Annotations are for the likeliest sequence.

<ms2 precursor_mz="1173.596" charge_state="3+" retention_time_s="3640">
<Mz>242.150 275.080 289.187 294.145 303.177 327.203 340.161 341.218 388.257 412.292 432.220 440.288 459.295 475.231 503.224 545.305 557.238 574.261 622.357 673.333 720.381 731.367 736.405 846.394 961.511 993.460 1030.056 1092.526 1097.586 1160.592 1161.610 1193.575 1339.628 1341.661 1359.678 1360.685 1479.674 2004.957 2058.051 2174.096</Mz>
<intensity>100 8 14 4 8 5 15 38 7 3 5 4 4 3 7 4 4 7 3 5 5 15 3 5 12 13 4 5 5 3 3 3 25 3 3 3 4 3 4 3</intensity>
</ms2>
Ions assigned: 289.187 [y3 +AAK] | 388.257 [y4 +V] | 459.295 [y5 +A] | 622.357 [y6 +Y] | 736.405 [y7 +N] | 961.511 [y9 +PQ] | 1161.610 [y11 +TV] | 1160.592 [y22²⁺] | 242.150 [b2 +LQ] | 341.218 [b3 +V] | 440.288 [b4 +V] | 412.292 [a4] | 275.080 [internal-NC(cam)] | 327.203 [internal-QVV] | 340.161 [internal-PQN] | 503.224 [internal-PQNY] | 574.261 [internal-PQNYA] | 673.333 [internal-PQNYAV]
ID: LQVVNC(cam)NGNTVFDGELEAGRALTVPQNYAVAAK
Match confidence: high, 90%
Mods: carbamidomethylation on C6
Formula: C152H244N44O50S
Theoretical neutral mass: 3517.7624 Da
Intensity explained: 65%
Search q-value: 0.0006
Neutral mass: 3517.766 Da

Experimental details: Peptides were generated by digestion with trypsin. The technique used to fragment the peptides was HCD.